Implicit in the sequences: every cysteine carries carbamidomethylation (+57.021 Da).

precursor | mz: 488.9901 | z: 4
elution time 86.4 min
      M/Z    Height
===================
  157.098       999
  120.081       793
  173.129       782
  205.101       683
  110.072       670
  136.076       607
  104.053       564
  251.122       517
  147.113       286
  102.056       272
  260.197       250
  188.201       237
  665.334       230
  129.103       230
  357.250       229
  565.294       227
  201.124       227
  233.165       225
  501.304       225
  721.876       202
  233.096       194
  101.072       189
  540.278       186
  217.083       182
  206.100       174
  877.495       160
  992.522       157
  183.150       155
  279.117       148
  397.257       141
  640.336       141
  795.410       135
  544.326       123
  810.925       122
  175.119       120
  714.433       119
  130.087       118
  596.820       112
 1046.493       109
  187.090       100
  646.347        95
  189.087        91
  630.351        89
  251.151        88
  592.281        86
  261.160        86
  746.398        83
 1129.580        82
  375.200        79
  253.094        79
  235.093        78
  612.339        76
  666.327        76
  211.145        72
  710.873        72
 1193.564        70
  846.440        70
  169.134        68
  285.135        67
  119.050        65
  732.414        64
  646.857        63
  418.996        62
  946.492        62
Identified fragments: y_1 +K (147.113) | y_2 +L (260.197) | y_3 +H (397.257) | y_4 +F (544.326) | y_6 +GL (714.433) | y_7 +Y (877.495) | y_8 +D (992.522) | y_9 +H (1129.580) | y_9^2+ (565.294) | y_11^2+ +AE (665.334) | y_12^2+ +L (721.876) | y_13^2+ +F (795.410) | b_2 +TM (233.096) | y_1-H2O (129.103) | y_1-NH3 (130.087) | a_2 (205.101) | int(FL-CO) (233.165) | int(MF-CO) (251.122) | int(HL) (251.151) | int(HD) (253.094) | int(FL) (261.160) | int(MF) (279.117) | int(FH) (285.135) | immonium E (102.056) | immonium M (104.053) | immonium H (110.072) | immonium F (120.081) | immonium Y (136.076)
Possible peptides:
1) TMMFLAEHDYGLFHLK	0.99
Mods: none
Formula: C91H133N21O23S2
Precursor mass error: -0.6 ppm
Intensity explained: 57%
Bonds covered: 12 of 15
Protein match: Protein virilizer homolog (VIRMA, Q69YN4)
Residues whose order the peaks leave open: T1-M2, A6-E7, G11-L12

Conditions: Derived from Homo sapiens. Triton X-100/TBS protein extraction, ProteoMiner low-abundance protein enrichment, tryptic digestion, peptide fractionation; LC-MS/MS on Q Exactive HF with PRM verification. The sample: material: kidney tissue; method: LC-MS/MS, Q Exactive HF. Digest: trypsin. Fragmentation = HCD.